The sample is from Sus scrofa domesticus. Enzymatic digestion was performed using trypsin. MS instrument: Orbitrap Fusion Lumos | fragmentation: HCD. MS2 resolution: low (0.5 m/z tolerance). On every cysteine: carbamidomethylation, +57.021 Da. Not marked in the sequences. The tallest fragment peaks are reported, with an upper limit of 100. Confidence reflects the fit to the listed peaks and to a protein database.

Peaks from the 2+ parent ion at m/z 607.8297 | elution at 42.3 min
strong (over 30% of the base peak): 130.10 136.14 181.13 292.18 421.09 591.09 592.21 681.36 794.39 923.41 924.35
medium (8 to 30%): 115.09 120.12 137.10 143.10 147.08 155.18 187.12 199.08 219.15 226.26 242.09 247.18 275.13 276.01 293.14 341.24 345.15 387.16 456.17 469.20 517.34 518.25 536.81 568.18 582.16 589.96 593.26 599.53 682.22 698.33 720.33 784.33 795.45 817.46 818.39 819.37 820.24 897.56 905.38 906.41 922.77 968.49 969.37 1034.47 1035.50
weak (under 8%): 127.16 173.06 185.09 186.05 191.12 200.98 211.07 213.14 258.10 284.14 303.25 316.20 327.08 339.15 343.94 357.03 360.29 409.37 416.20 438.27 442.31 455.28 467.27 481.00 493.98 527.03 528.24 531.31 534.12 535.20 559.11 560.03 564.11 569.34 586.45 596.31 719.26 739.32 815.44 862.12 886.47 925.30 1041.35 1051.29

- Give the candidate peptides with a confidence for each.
  YQELINDIAK(+8), 0.99

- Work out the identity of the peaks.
  - 923.41: y8
- 292.18: b2
- 924.35: y8 isotope
- 421.09: b3
- 794.39: y7
- 681.36: y6
- 568.18: y5
- 1034.47: y9-NH3
- 795.45: y7 isotope
- 906.41: y8-NH3
- 1035.50: y9-NH3 isotope
- 341.24: y6++
- 682.22: y6 isotope
- 155.18: y1
- 534.12: b4
- 339.15: y3
- 569.34: y5 isotope

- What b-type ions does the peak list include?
  b2, b3 and b4.

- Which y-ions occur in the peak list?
  y1, y3, y5, y6, y7 and y8.

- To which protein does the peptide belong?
  Ras GTPase-activating-like protein IQGAP1 (ZNF774, A0A8D1QUC7), residues 1530 to 1539; the same sequence is also encoded elsewhere (other genes: 3).